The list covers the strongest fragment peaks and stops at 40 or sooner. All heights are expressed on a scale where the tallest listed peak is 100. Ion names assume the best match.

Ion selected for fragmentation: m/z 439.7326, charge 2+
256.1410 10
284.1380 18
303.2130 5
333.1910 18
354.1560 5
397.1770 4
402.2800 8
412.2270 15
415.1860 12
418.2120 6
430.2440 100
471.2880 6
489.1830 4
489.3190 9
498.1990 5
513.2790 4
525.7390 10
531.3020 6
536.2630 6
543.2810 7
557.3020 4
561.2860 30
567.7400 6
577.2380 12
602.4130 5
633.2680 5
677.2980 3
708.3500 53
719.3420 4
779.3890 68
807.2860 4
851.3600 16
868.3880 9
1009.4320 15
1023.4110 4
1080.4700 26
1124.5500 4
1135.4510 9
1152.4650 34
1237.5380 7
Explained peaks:
284.1380,internal PW
333.1910,y2
430.2440,y3
561.2860,y4
708.3500,y5
779.3890,y6
Peptide: VAFMPWK
Posterior probability: 0.99
Modifications: none | Calculated mass: 877.4520 Da | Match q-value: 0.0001 | Protein: DNA-directed RNA polymerase subunit beta (rpoB, A5FIJ3) | Position in protein: 767-773 | Species: Flavobacterium johnsoniae | Observed mass: 877.451 Da | Residues whose order the peaks leave open: W6-K7

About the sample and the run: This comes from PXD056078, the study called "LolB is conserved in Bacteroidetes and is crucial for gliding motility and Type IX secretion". Sample species: Flavobacterium johnsoniae. The peptides come from proteins digested with trypsin. Acquisition was done on timsTOF Pro.